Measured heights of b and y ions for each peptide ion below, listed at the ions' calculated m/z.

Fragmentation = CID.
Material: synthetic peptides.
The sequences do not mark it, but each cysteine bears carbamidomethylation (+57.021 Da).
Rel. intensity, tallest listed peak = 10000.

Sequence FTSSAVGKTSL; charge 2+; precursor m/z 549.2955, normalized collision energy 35
505.298:10000 y5
604.366:7598 y6
849.468:5898 y9
593.293:2800 b6
475.761:2300 y10^2
249.123:2200 b2
494.225:2200 b5
879.457:2100 b9
675.404:2000 y7
966.489:1600 b10
762.436:1500 y8
448.277:1300 y4
483.748:1300 b10^2
778.409:1300 b8
219.134:900 y2
320.182:700 y3
440.232:500 b9^2
423.187:400 b4
425.237:400 y9^2
650.314:300 b7
950.515:300 y10
336.155:100 b3

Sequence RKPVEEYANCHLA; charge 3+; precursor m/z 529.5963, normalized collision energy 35
500.229:10000 y4
692.825:6306 b11^2
685.309:3370 y6
614.271:2609 y5
624.296:2282 b10^2
451.740:1848 b7^2
848.372:1413 y7
370.208:1304 b6^2
610.367:1196 b5
487.259:1087 b8^2
481.325:761 b4
739.410:761 b6
424.690:652 y7^2
544.280:543 b9^2
977.415:543 y8
305.687:435 b5^2
340.198:435 y3
203.139:326 y2
343.158:326 y6^2
489.211:326 y8^2
715.840:326 y12^2
241.166:217 b4^2
285.203:217 b2
603.266:217 y10^2
651.793:217 y11^2
902.473:217 b7
307.639:109 y5^2
553.732:109 y9^2
973.510:109 b8

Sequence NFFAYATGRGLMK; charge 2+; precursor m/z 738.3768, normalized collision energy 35
607.821:10000 y11^2
996.530:9165 y9
1067.567:8613 y10
833.466:7778 y8
409.187:6113 b3
762.429:5835 y7
1198.600:4722 b11
1329.641:4722 b12
661.381:3889 y6
1214.635:3889 y11
681.355:3333 y12^2
480.224:2778 b4
534.287:2778 y10^2
599.804:2778 b11^2
1028.495:2778 b9
543.262:2222 b10^2
262.119:1666 b2
391.237:1666 y3
643.287:1666 b5
665.324:1666 b12^2
448.259:1389 y4
714.325:1389 b6
815.372:1389 b7
278.153:1111 y2
498.768:1111 y9^2
604.360:1111 y5
1085.516:833 b10
381.718:555 y7^2
872.394:278 b8

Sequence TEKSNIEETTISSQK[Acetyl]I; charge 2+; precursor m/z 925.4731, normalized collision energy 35
1246.616:10000 b11
604.330:5200 y5
1032.484:2700 b9
810.428:2600 y14^2
802.394:2400 b7
859.926:2300 b15^2
1177.595:1899 y10
673.352:1700 b6
818.462:1600 y7
717.414:1500 y6
1333.648:1500 b12
1548.739:1400 b14
517.298:1300 y4
1133.532:1300 b10
302.207:1200 y2
1048.552:1100 y9
430.266:1000 y3
623.812:400 b11^2
667.328:400 b12^2
702.864:400 y12^2
931.437:400 b8
1491.754:400 y13
446.225:300 b4
560.267:300 b5
710.844:300 b13^2
874.949:300 y15^2
1404.722:300 y12
1420.680:300 b13
359.193:200 b3
524.780:200 y9^2
645.843:200 y11^2
466.222:100 b8^2
567.270:100 b10^2
746.380:100 y13^2
774.873:100 b14^2
1290.679:100 y11